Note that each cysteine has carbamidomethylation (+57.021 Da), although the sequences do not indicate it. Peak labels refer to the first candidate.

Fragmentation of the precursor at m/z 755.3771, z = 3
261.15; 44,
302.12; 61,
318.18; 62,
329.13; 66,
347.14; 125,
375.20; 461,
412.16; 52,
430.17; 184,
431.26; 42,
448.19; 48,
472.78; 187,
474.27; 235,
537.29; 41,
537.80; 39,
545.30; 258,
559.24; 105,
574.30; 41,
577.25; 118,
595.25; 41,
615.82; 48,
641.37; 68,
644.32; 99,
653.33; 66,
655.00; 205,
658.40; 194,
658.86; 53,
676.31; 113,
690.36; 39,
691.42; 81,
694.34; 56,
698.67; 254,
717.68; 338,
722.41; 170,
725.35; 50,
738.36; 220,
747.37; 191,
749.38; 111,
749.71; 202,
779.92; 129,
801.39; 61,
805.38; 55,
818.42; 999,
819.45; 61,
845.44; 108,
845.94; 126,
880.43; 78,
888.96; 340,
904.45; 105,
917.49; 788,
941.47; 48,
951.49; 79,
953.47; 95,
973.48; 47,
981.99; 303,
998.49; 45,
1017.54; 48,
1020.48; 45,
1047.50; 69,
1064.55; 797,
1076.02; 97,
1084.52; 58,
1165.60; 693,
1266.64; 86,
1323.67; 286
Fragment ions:
y9++: 472.78
y10++: 537.29
y7: 641.37
y18+++: 655.00
y19+++: 698.67
y20+++: 717.68
y13++: 722.41
parent-H2O+++: 749.38
parent-NH3+++: 749.71
y14++: 779.92
y15++: 845.44
y15++ isotope: 845.94
y16-NH3++: 880.43
y16++: 888.96
y17++: 953.47
y18-NH3++: 973.48
y18++: 981.99
y19++: 1047.50
y20++: 1076.02
Top candidate: LGMGESMDKLEEFRPAGLAGR 99%
Theoretical neutral mass: 2263.1089 Da | Error: +0.2 ppm | Matched intensity: 28% | Bond coverage: 11 of 20 | Peptide ends: one end was not made by the enzyme

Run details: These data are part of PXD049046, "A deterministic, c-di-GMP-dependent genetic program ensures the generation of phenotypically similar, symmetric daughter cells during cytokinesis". Sample organism: Myxococcus xanthus. Sample conditions: material: cells; treatment: biotin 100 µM and cephalexin 35 µg/ml; time: 4 h; medium: 1% CTT liquid medium; extract: streptavidin enrichment of biotinylated proteins, on-bead tryptic digest. Proteins were cut into peptides with trypsin. Instrument = Orbitrap Exploris 480; fragmentation = HCD.